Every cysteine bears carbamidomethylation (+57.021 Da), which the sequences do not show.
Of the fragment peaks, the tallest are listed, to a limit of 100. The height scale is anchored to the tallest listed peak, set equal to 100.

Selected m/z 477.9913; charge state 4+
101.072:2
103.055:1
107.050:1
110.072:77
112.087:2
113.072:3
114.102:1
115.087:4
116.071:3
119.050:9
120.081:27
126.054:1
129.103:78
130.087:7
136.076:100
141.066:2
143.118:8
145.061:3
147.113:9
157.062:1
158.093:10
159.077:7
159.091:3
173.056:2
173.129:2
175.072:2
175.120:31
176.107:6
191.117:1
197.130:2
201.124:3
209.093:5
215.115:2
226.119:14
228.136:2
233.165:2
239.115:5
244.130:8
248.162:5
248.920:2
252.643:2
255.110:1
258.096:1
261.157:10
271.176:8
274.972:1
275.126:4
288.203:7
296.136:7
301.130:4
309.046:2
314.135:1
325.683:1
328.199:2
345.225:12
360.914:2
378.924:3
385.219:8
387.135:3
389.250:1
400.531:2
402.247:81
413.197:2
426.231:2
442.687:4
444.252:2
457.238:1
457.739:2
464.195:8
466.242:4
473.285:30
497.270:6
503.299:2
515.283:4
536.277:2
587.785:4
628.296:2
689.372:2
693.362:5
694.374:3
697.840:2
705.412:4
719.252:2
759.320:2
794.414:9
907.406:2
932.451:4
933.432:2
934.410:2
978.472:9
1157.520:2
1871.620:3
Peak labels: Imm-Y at 136.076, y4+ at 402.247, Imm-H at 110.072, y1+ at 175.120, y5+ at 473.285, y3+ at 345.225, y1-NH3+ at 158.093, b8+ at 978.472, y8+ at 794.414, internal-YYH at 464.195, y2-NH3+ at 271.176, y4-NH3+ at 385.219, internal-DK at 244.130, internal-HTG at 296.136, b2+ at 159.077, y2+ at 288.203, b5-H2O+ at 497.270, internal-HT at 239.115, y7+ at 693.362, y9++ at 466.242, internal-YH at 301.130, internal-HH at 275.126, b5+ at 515.283, b2-H2O+ at 141.066, Imm-R-NH3 at 112.087, y3-NH3+ at 328.199, y12++ at 697.840, b11-H2O++ at 628.296, internal-GGI at 228.136, y9-H2O++ at 457.238
Candidate peptides: {"ASDKIYYHHTGYAGGIR": "99%"}
Mods: none | Chemical formula: C86H125N25O25 | Calculated monoisotopic mass: 1907.9278 Da | Mass error: +4.3 ppm | Share of listed intensity explained: 61% | Backbone bonds with an ion: 10 of 16 | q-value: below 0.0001 | From protein: Large ribosomal subunit protein uL13 (rplM, A0A0B7GQB7) | Location: 69-85 | Precursor neutral mass: 1907.936 Da | Residues whose order the peaks leave open: A1-S2, D3-I5, Y6-H8, G11-Y12

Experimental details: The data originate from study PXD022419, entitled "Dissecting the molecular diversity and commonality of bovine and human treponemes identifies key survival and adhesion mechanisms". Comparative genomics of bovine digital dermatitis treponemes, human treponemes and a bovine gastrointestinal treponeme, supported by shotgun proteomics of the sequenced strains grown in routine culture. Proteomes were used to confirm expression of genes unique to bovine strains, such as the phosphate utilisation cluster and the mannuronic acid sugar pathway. Recorded for this sample: material: cell pellet. The protein sample was treated with trypsin for digestion. The spectra were recorded on Q Exactive.